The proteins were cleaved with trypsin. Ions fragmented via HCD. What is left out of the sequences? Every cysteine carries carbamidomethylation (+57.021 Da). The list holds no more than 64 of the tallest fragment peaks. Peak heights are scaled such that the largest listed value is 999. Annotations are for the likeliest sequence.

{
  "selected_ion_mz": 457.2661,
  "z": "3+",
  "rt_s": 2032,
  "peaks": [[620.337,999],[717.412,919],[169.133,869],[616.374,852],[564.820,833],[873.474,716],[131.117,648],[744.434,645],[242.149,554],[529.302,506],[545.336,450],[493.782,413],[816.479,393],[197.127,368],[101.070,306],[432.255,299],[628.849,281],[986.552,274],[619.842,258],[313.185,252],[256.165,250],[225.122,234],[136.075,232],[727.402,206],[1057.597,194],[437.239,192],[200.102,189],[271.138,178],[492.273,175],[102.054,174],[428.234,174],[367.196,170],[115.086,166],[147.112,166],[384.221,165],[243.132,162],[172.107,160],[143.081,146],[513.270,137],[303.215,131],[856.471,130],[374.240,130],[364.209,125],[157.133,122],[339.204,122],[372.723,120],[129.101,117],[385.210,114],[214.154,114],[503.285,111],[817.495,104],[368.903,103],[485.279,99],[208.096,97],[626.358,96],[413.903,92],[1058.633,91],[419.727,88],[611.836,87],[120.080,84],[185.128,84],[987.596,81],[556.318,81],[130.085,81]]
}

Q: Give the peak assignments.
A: 101.070 immonium Q; 102.054 immonium E; 115.086 int AA-CO; 129.101 y1-H2O; 130.085 y1-NH3; 143.081 int AA; 147.112 y1; 157.133 int AL-CO; 172.107 int QA-CO; 185.128 int AL; 200.102 int QA; 214.154 a2; 225.122 b2-NH3; 242.149 b2; 243.132 int LE; 256.165 int AAL; 271.138 int QAA; 303.215 y2; 313.185 b3; 364.209 y6-NH3++; 367.196 b4-NH3; 372.723 y6++; 384.221 b4; 428.234 y7-H2O++; 432.255 y3; 437.239 y7++; 493.782 y8++; 529.302 y9++; 545.336 y4; 564.820 y10++; 616.374 y5; 619.842 y11-H2O++; 620.337 y11-NH3++; 628.849 y11++; 727.402 y6-NH3; 744.434 y6; 873.474 y7; 986.552 y8; 1057.597 y9

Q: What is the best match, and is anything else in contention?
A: LQAALEQALERK, 99%

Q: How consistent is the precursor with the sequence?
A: Calc. m/z 457.2648, error +2.9 ppm.

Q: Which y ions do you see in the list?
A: y1, y2, y3, y4, y5, y6, y7, y8, y9, y10 and y11.